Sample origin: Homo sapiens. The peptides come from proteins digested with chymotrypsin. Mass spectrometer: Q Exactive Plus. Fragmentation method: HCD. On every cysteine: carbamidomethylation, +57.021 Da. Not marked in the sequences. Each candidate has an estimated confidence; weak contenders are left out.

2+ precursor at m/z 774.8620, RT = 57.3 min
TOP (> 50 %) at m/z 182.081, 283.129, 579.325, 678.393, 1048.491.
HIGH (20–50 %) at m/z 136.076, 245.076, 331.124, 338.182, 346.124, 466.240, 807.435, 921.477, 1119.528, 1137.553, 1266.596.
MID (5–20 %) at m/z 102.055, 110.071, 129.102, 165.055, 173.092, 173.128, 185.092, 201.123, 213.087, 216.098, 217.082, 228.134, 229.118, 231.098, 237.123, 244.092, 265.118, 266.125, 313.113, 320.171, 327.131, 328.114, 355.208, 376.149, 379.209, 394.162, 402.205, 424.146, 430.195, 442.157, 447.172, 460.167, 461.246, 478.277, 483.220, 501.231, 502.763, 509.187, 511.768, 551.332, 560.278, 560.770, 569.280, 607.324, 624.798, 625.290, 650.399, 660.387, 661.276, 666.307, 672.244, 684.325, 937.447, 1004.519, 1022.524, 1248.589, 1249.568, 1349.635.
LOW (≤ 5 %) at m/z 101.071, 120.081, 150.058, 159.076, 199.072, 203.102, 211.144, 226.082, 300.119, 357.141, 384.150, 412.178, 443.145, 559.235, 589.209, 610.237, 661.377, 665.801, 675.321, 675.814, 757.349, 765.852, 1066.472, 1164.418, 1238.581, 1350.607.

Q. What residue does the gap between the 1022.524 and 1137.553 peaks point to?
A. The step is 115.029; aspartate (D) has residue mass 115.027 and matches it.

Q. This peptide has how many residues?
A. It contains 13 residues.

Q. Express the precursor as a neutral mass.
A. It comes to 1547.709 Da, via (m/z − 1.00728) × 2.

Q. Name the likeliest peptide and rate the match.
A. {"SIHQLVENTDETY": "99%"}

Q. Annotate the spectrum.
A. 101.071 -> immonium Q | 102.055 -> immonium E | 110.071 -> immonium H | 136.076 -> immonium Y | 173.128 -> a2 | 182.081 -> y1 | 199.072 -> TD-H2O internal | 201.123 -> b2 | 203.102 -> ET-CO internal | 213.087 -> ET-H2O internal | 216.098 -> NT internal | 217.082 -> TD internal | 226.082 -> EN-H2O internal | 229.118 -> VE internal | 231.098 -> ET internal | 244.092 -> EN internal | 245.076 -> DE internal | 265.118 -> y2-H2O | 266.125 -> HQ internal | 283.129 -> y2 | 313.113 -> NTD-H2O internal | 320.171 -> b3-H2O | 328.114 -> TDE-H2O internal | 331.124 -> NTD internal | 338.182 -> b3 | 346.124 -> TDE internal | 379.209 -> IHQ internal | 394.162 -> y3-H2O | 447.172 -> TDET internal | 460.167 -> ENTD internal | 461.246 -> b8++ | 466.240 -> b4 | 478.277 -> HQLV internal | 502.763 -> b9-H2O++ | 509.187 -> y4-H2O | 511.768 -> b9++ | 551.332 -> a5 | 560.278 -> b10-H2O++ | 560.770 -> b10-NH3++ | 569.280 -> b10++ | 579.325 -> b5 | 610.237 -> y5-H2O | 624.798 -> b11-H2O++ | 625.290 -> b11-NH3++ | 650.399 -> a6 | 660.387 -> b6-H2O | 665.801 -> y11-H2O++ | 666.307 -> y11-H2O++ iso1 | 675.321 -> b12-H2O++ | 675.814 -> b12-NH3++ | 678.393 -> b6 | 684.325 -> b12++ | 765.852 -> precursor-H2O++ | 807.435 -> b7 | 921.477 -> b8 | 1004.519 -> b9-H2O | 1022.524 -> b9 | 1137.553 -> b10 | 1248.589 -> b11-H2O | 1249.568 -> b11-NH3 | 1266.596 -> b11 | 1349.635 -> b12-H2O | 1350.607 -> b12-NH3

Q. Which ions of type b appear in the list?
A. b2, b3, b4, b5, b6, b7, b8, b9, b10, b11 and b12.

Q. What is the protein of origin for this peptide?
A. Tubulin beta-3 chain (TUBB3, Q13509), residues 188 to 200.

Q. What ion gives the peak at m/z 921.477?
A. Ion: b8. m/z: 921.477. Corresponds to the first 8 residues (SIHQLVEN), charge 1+.